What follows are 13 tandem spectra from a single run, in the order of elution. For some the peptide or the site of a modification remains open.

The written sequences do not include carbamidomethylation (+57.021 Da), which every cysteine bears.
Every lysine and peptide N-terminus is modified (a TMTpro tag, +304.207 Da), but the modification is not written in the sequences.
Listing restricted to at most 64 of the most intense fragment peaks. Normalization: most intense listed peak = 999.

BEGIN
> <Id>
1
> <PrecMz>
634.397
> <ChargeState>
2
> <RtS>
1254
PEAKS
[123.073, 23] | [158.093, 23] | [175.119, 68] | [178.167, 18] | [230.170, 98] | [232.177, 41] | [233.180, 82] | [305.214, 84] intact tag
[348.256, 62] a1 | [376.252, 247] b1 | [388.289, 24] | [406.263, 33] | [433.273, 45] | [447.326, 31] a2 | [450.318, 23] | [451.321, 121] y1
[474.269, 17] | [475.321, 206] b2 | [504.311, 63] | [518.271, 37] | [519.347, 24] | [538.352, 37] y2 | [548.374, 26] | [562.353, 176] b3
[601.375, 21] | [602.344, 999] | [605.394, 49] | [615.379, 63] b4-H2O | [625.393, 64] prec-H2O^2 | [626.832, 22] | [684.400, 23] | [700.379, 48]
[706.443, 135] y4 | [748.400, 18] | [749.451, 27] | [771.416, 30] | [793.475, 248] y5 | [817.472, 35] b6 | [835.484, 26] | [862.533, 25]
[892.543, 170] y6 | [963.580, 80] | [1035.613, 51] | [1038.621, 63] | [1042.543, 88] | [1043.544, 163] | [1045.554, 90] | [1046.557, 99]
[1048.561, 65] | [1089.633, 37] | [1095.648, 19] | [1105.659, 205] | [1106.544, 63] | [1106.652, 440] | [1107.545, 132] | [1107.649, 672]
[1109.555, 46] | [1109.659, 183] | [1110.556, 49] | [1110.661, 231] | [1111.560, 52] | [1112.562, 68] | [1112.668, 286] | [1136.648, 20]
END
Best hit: AVSAPSK
Probability correct: 40%
Runners-up: something else, 60%
Precursor neutral mass: 1266.779 Da

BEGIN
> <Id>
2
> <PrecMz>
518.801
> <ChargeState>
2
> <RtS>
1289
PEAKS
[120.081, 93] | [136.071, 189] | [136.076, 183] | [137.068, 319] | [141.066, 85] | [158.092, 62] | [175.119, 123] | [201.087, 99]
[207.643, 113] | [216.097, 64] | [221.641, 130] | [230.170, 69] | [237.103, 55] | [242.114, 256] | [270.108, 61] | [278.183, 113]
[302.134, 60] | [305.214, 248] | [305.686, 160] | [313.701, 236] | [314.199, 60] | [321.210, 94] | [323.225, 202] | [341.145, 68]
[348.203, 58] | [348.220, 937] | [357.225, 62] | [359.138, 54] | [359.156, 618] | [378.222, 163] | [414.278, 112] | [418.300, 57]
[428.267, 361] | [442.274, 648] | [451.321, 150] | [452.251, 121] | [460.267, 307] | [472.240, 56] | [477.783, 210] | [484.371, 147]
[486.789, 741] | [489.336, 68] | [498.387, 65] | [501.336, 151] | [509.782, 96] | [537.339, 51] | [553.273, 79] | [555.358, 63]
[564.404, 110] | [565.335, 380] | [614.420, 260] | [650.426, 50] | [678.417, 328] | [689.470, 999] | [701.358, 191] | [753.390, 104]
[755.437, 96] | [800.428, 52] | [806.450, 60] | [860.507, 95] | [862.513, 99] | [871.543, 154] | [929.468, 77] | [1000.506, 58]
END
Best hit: unassigned
Precursor neutral mass: 1035.587 Da

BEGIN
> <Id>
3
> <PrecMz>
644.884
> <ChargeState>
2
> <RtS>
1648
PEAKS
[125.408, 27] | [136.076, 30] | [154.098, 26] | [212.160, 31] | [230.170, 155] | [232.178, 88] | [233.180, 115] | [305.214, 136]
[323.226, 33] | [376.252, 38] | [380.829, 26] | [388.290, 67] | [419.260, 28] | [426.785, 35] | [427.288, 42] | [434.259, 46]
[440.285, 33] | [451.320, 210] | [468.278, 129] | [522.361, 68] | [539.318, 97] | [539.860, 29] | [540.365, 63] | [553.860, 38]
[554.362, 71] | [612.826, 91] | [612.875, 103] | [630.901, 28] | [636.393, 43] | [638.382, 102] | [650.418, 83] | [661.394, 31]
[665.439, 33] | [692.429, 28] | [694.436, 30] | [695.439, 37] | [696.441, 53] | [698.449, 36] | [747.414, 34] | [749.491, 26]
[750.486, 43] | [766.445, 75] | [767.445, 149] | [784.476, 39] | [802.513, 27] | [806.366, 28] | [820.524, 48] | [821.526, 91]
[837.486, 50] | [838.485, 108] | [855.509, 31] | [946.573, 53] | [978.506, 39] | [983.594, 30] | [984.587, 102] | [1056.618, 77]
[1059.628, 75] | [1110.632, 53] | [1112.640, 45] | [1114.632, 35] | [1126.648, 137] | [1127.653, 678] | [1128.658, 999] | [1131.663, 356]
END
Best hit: unidentified
Precursor neutral mass: 1287.753 Da

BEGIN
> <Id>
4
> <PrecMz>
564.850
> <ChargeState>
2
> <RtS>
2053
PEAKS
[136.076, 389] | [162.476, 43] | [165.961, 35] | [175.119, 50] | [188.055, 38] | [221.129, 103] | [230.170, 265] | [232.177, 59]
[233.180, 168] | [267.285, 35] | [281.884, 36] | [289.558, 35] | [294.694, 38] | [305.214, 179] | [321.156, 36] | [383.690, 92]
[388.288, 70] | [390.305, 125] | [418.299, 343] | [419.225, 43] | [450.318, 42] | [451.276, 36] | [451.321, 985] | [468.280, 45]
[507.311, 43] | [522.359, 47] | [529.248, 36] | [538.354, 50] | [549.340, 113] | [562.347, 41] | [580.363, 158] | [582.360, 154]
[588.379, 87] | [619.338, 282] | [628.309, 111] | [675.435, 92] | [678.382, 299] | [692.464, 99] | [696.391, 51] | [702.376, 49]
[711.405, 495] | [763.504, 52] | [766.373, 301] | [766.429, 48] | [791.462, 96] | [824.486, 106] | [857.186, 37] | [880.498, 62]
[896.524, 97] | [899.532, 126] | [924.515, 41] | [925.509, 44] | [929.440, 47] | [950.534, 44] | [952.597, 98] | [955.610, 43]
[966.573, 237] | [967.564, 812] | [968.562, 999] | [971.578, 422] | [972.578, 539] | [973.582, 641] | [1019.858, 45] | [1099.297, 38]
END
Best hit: no reliable match
Precursor neutral mass: 1127.685 Da

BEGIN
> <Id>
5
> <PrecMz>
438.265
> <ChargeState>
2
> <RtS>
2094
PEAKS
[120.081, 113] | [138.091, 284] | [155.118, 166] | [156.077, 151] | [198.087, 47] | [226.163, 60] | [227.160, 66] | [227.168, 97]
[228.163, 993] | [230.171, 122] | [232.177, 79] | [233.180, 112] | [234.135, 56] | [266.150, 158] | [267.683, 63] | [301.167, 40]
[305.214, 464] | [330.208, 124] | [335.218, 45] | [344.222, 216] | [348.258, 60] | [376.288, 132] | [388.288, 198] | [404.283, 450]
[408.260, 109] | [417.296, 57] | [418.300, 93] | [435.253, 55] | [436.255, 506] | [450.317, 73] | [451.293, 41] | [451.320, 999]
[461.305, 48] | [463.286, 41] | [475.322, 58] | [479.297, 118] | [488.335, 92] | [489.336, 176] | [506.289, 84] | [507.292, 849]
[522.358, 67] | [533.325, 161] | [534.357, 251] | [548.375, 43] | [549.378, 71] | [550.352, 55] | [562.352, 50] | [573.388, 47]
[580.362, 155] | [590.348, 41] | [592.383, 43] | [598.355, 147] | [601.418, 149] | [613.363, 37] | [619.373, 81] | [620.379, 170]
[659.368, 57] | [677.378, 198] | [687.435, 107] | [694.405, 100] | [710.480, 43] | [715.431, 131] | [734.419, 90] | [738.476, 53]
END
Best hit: unidentified
Precursor neutral mass: 874.515 Da

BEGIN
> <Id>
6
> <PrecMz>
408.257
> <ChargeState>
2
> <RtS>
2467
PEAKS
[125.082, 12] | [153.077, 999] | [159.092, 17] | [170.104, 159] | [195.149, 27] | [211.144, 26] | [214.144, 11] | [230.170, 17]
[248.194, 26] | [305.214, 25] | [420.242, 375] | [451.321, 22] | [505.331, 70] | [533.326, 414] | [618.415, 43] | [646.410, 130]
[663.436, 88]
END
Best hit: none found
Precursor neutral mass: 814.499 Da

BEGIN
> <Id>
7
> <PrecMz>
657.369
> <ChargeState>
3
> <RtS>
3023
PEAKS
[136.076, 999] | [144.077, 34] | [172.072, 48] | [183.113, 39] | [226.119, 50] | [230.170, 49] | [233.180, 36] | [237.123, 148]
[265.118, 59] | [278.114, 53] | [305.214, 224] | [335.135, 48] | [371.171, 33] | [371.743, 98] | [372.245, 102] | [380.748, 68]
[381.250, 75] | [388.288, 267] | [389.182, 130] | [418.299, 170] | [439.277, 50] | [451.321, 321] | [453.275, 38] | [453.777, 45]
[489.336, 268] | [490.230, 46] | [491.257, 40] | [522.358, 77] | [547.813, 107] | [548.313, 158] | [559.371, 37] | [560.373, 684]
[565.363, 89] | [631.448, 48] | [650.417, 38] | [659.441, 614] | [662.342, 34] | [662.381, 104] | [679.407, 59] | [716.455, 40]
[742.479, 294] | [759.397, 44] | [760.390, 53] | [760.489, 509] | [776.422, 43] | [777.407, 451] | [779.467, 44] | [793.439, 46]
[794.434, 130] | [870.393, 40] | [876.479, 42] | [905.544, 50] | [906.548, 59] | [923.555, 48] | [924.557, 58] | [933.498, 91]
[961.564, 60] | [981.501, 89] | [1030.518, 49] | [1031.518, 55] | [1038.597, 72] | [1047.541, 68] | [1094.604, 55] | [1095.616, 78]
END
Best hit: no peptide assigned
Precursor neutral mass: 1969.085 Da

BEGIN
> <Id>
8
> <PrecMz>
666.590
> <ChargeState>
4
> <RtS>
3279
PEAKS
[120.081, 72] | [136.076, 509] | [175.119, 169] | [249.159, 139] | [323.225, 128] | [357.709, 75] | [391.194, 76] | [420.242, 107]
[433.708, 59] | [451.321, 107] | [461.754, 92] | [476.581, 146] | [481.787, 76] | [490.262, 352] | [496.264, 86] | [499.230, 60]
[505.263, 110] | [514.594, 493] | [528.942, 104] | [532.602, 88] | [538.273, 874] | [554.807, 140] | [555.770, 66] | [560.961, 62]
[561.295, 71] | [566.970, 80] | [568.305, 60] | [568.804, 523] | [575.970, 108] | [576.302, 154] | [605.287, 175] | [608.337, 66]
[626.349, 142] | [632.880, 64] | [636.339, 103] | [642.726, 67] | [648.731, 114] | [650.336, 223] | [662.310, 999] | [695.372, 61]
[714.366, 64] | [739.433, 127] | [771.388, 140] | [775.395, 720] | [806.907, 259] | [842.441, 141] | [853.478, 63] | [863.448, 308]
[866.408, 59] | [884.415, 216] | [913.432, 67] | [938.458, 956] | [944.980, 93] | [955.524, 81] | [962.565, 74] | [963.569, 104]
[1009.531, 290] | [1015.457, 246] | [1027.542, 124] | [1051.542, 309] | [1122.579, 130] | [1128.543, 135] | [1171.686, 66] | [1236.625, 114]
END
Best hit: unknown
Precursor neutral mass: 2662.331 Da

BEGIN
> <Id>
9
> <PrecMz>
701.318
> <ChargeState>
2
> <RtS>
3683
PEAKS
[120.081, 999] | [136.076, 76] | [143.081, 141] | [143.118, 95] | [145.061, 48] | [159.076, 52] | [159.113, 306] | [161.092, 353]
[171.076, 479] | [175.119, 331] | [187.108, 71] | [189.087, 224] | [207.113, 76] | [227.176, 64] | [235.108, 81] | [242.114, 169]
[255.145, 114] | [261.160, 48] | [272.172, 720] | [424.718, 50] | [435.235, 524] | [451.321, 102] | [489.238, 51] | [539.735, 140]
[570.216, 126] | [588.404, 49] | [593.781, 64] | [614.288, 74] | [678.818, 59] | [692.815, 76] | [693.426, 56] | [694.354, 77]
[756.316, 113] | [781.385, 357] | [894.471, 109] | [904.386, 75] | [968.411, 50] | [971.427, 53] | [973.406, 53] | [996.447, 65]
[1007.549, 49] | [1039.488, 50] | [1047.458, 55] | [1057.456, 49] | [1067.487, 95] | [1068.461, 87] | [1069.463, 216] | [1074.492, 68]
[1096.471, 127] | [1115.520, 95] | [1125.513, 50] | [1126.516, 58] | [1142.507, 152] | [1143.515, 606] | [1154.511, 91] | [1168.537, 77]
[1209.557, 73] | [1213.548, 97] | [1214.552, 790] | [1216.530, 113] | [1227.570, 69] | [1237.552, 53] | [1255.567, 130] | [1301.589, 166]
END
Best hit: no confident match
Precursor neutral mass: 1400.621 Da

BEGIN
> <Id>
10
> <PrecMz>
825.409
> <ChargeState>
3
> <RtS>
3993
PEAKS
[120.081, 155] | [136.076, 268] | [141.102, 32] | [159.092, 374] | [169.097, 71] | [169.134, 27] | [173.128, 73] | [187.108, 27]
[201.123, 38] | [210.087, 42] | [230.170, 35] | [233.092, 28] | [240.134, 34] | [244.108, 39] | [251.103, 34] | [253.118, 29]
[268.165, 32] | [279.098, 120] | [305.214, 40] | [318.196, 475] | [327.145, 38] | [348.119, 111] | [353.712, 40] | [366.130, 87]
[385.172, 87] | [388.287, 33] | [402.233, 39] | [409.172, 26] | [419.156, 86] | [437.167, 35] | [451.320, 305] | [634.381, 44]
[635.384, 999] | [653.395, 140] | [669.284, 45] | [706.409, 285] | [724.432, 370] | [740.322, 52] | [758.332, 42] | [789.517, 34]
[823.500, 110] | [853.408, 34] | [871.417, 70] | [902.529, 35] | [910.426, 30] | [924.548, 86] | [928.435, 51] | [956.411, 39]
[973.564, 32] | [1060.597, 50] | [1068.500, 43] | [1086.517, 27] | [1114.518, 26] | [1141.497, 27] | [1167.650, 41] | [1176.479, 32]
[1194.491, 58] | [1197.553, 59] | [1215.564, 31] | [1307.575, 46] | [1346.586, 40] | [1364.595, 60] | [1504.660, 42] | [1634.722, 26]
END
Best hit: unassigned
Precursor neutral mass: 2473.205 Da

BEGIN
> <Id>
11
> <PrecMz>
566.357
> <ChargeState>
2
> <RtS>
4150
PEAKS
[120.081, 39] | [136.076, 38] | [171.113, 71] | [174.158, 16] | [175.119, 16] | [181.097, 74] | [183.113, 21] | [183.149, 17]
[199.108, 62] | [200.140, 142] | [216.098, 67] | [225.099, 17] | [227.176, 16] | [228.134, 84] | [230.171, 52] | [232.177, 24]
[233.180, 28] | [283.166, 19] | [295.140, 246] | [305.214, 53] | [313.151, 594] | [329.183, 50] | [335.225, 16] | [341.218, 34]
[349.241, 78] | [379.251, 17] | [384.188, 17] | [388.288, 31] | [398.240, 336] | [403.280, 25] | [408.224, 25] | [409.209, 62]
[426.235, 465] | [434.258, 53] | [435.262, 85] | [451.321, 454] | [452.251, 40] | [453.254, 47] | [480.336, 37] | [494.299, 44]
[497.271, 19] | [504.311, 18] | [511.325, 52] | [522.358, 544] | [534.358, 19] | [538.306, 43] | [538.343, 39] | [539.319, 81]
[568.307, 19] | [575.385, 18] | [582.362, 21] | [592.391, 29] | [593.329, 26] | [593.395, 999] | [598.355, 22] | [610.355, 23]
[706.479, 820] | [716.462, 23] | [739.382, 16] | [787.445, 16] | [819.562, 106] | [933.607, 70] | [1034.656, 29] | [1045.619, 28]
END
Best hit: unidentified
Precursor neutral mass: 1130.699 Da

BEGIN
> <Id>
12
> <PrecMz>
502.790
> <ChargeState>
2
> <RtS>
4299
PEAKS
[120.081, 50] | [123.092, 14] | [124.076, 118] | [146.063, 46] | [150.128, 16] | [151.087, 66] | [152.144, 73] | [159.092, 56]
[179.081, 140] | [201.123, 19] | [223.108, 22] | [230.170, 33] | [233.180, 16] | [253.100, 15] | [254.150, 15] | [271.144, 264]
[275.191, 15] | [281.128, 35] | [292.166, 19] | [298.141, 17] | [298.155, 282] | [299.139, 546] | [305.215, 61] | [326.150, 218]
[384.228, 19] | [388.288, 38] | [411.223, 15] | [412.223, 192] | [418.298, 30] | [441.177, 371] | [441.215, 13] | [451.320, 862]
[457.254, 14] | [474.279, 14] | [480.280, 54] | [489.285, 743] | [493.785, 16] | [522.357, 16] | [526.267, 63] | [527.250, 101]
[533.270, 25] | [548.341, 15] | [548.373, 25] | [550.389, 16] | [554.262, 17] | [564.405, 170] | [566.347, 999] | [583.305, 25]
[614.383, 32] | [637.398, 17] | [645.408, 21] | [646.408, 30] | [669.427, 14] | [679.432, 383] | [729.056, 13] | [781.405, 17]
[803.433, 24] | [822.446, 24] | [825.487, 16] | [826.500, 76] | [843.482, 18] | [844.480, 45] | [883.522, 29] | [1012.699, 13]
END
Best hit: unknown
Precursor neutral mass: 1003.565 Da

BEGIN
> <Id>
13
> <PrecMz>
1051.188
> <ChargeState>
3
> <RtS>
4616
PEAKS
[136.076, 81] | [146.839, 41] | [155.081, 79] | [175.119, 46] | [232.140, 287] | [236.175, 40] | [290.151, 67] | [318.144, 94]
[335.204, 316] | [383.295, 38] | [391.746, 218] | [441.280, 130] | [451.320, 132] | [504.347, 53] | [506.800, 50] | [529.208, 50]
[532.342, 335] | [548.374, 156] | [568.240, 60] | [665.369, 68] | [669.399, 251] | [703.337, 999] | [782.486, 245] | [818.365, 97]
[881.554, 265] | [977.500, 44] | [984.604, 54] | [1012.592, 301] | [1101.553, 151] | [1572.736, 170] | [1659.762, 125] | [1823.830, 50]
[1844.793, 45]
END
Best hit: not identified
Precursor neutral mass: 3150.542 Da

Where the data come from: Taxonomy: Mus musculus. Recorded for this sample: extract: streptavidin-enriched biotinylated proteins; fraction: fraction 7. Protease for the digest: trypsin. Fragmentation method: HCD.